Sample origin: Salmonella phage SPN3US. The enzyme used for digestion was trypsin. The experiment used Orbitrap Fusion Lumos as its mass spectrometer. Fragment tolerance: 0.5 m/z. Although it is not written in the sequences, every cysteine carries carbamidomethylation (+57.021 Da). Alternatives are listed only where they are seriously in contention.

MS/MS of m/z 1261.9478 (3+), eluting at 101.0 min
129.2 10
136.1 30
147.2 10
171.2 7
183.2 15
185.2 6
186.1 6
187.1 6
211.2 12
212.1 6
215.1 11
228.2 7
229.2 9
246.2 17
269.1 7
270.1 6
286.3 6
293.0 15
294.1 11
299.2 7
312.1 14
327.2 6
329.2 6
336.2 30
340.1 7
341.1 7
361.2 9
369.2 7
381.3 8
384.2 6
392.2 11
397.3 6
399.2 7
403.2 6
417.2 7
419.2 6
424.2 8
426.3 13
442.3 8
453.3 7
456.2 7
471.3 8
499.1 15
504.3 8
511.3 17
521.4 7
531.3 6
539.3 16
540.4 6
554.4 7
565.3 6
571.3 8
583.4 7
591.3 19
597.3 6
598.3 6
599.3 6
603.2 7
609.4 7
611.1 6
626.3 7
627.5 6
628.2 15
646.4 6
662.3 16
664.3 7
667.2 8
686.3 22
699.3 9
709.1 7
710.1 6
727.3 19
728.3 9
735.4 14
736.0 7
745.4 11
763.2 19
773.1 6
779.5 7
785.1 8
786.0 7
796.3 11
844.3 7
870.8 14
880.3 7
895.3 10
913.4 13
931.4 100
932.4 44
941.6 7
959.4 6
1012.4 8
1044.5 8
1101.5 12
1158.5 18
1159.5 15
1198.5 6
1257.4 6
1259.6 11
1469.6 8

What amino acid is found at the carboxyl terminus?
Lysine (K)

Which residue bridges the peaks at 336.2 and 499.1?
The difference is 162.9, which corresponds to tyrosine (Y), residue mass 163.1.

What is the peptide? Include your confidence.
DGYYEVSVDKTNGEVTLAGGATSPLTGGLPATATEDVK
ID confidence: 0.99
Alternative assignments: none

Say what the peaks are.
931.4 = y9; 932.4 = y9 isotope; 136.1 = immonium Y; 336.2 = b3; 686.3 = b12++; 591.3 = y5; 763.2 = y7; 727.3 = b6; 1158.5 = y12 or b23++; 246.2 = y2; 662.3 = y6; 628.2 = b5; 499.1 = b4; 735.4 = y15++; 1101.5 = y11; 796.3 = b7-H2O; 745.4 = y7-H2O; 1259.6 = y13; 895.3 = b8-H2O; 147.2 = y1; 361.2 = y3; 229.2 = y2-NH3; 699.3 = a6; 728.3 = b6 isotope; 1044.5 = y10; 228.2 = y2-H2O; 1257.4 = b11

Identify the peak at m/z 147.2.
Peak m/z 147.2 -> y1: the last residue (K), charge 1+.